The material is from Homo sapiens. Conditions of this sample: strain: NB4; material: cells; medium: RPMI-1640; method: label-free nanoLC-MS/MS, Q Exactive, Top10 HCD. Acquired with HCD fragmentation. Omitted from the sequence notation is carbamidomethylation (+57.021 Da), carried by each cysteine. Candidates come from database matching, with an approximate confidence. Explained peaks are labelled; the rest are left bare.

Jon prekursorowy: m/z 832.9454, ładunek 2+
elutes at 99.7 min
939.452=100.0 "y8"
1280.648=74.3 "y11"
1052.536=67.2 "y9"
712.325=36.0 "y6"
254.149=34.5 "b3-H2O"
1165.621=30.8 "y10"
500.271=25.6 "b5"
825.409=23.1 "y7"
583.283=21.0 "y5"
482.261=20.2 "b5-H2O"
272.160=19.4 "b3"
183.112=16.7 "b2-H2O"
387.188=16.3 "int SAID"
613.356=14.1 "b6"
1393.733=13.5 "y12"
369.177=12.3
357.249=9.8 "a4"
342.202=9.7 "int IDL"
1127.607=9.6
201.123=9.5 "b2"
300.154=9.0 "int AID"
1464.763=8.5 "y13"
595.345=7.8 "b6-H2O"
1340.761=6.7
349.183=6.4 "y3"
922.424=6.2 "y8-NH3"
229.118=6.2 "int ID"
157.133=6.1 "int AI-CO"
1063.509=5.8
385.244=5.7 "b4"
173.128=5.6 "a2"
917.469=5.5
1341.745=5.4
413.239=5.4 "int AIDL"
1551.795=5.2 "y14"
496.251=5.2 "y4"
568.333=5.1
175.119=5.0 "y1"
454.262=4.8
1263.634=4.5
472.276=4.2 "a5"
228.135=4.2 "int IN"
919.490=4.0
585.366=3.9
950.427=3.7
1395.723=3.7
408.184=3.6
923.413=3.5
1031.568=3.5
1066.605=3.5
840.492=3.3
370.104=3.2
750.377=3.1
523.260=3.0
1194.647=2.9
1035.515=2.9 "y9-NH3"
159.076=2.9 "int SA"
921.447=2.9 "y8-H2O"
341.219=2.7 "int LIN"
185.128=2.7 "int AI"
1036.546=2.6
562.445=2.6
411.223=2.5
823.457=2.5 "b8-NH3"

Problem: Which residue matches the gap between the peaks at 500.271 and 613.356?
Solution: Between the peaks lies a gap of 113.085, matching leucine or isoleucine (L/I), for which the residue mass is 113.084.

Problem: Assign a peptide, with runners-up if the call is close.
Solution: ISAIDLINIESFSSR (confidence 0.99)